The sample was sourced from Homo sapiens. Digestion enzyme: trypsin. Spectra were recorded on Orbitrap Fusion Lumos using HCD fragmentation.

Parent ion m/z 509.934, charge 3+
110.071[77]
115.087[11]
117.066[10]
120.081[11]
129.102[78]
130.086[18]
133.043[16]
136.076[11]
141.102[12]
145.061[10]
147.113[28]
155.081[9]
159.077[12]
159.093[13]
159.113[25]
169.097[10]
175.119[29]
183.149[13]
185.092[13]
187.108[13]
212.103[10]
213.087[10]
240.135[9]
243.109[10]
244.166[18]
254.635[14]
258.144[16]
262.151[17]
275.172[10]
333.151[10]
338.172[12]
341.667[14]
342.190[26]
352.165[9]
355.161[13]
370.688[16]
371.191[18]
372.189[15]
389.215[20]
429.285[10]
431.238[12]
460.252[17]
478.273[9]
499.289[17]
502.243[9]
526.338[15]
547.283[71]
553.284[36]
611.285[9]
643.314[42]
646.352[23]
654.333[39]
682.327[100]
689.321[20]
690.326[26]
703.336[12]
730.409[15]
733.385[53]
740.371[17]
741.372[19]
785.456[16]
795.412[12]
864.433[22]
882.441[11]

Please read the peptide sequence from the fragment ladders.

Since the precursor at m/z 509.934 has charge 3+, its neutral mass is 1526.780 Da.

y ladder, starting at 19.018 for water plus a proton, read from the C-terminus:
y1 147.113: +128.095 = K
y2 275.172: +128.059 = Q
y3 389.215: +114.043 = N
y4 460.252: +71.037 = A
y5 547.283: +87.031 = S
y6 646.352: +99.069 = V
y7 733.385: +87.033 = S
Subtract the last y ion from the whole peptide (MH+): 794.40 = an unassigned stretch

The b series is read from the N-terminus and starts from a proton (1.007):
b(n) 342.190: +341.183 = an unassigned stretch
b(n) 553.284: +211.094 = possibly N + P
b(n) 682.327: +129.043 = E
b(n) 795.412: +113.085 = L/I
b(n) 882.441: +87.029 = S

So far the sequence reads [gap 341.183][gap 211.094]ELSVSANQK, with masses in place of the unread parts. Each L may be isoleucine.

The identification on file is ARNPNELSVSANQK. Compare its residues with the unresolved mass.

341.183 = ARN (calculated 341.181)
211.094 = PN (calculated 211.096)
Peptide mass: 1526.780 Da (calculated).

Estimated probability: 99%
Fragment ions: 147.113 -> y1, 275.172 -> y2, 389.215 -> y3, 460.252 -> y4, 547.283 -> y5, 646.352 -> y6, 733.385 -> y7, 342.190 -> b3, 553.284 -> b5, 682.327 -> b6, 341.667 -> b6 2+, 795.412 -> b7, 882.441 -> b8, 129.102 -> y1-H2O, 130.086 -> y1-NH3, 258.144 -> y2-NH3, 372.189 -> y3-NH3, 333.151 -> b6-NH3 2+, 864.433 -> b8-H2O, 654.333 -> a6